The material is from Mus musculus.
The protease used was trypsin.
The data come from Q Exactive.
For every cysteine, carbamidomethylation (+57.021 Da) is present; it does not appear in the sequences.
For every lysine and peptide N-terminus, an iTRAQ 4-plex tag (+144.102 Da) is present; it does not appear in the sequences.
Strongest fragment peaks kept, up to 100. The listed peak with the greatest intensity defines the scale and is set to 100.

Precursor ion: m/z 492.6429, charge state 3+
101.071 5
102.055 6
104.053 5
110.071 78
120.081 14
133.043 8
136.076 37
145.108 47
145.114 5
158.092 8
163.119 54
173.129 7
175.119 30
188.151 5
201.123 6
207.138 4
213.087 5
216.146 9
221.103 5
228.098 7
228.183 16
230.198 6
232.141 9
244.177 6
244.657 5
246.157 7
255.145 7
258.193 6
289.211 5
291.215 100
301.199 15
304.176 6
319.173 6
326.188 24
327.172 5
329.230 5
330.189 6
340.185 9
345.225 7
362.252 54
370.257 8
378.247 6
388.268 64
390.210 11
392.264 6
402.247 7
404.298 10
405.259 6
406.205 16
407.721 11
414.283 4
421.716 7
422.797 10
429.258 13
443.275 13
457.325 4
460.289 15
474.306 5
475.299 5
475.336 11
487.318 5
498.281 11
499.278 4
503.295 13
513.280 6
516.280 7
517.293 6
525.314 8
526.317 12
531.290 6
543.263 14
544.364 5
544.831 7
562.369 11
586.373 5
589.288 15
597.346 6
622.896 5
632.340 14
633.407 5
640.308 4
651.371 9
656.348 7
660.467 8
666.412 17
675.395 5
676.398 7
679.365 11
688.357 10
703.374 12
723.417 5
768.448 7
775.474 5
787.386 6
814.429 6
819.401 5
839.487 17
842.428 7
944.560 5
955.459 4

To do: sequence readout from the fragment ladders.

A neutral mass of 1474.907 Da follows from the precursor at m/z 492.6429 with charge 3+.

y series read C-terminus first; origin at water plus a proton (19.018):
y1 291.215: +272.197 = K(+144.10)
y2 388.268: +97.053 = P
y3 660.467: +272.199 = K(+144.10)
From the last y ion up to MH+: 815.45 = a gap of unknown composition

b series, read from the N-terminus, beginning at a proton (1.007):
b1 232.141: +231.134 = S with the terminal +144.10
b3 390.210: +158.069 = tentatively A + S, or G + T, order unknown
b4 503.295: +113.085 = L/I
b5 632.340: +129.045 = E
b6 703.374: +71.034 = A

b 703.374 plus y 660.467 differs from the neutral mass plus two protons by 113.08 = L/I

Together the steps give S(158.069 Da)LEALKPK, with each open stretch written as its mass. L is written for L/I.

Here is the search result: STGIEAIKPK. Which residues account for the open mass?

The gap of 158.069 is TG, calculated 158.069.
Whole peptide: calculated 1474.908 Da, measured 1474.907.

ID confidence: 0.99
Ions assigned: 102.055 Imm-E, 145.108 cleaved tag, 232.141 b1, 291.215 y1, 370.257 y2-H2O, 388.268 y2, 390.210 b3, 414.283 y5-NH3²⁺, 422.797 y5²⁺, 457.325 internal AIK, 475.299 a4, 487.318 y6²⁺, 503.295 b4, 544.831 b8²⁺, 622.896 y9²⁺, 632.340 b5, 660.467 y3, 703.374 b6